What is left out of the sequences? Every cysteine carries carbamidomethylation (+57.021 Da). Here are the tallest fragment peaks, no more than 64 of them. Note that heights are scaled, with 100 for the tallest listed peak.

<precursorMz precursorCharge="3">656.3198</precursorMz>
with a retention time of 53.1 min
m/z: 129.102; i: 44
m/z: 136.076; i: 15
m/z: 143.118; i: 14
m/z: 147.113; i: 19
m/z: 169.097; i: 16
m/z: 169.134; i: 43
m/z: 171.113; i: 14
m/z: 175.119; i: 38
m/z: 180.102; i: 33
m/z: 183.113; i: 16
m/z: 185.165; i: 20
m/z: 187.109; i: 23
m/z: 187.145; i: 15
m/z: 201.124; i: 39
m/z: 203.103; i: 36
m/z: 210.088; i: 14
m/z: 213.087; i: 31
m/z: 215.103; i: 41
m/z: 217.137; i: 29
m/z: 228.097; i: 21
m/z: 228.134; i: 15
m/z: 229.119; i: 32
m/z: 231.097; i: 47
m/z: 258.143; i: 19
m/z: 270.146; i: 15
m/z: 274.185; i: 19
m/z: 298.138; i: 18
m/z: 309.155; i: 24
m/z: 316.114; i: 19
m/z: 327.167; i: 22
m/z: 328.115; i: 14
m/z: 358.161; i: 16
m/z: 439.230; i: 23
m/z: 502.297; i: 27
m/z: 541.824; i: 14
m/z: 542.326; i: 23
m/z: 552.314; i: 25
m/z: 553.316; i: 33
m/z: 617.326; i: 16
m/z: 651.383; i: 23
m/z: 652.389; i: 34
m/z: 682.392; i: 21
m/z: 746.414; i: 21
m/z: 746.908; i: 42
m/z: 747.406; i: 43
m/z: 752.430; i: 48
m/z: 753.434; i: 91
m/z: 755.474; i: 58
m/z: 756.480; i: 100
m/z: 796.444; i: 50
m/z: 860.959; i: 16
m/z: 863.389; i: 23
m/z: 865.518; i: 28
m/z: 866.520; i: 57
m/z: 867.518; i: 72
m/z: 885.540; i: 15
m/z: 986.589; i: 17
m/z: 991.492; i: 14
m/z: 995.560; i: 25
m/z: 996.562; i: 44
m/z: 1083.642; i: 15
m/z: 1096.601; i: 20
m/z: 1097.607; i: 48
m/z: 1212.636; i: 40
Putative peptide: IM(+15.99)STVADELKMDDVEVR, 85%
Elemental formula: C81H139N21O31S2 | Calculated mass: 1965.9387 Da | Mass error: -0.6 ppm | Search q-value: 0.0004
Annotation: 175.12 y1; 274.19 y2; 358.16 y6-NH3^2; 502.30 y4; 617.33 y5; 863.39 b8; 991.49 y8
Looks chimeric with: VDTELTVLTYR (2+, m/z 655.35): 215.10 b2; 439.23 y3; 552.31 y4; 651.38 y5; 752.43 y6; 865.52 y7

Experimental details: Experimental condition: organism: Metallosphaera javensis; material: whole cells; treatment: none (host monoculture). Proteins were digested with trypsin. The mass spectrometer used was Orbitrap Exploris 480, with HCD as the fragmentation method.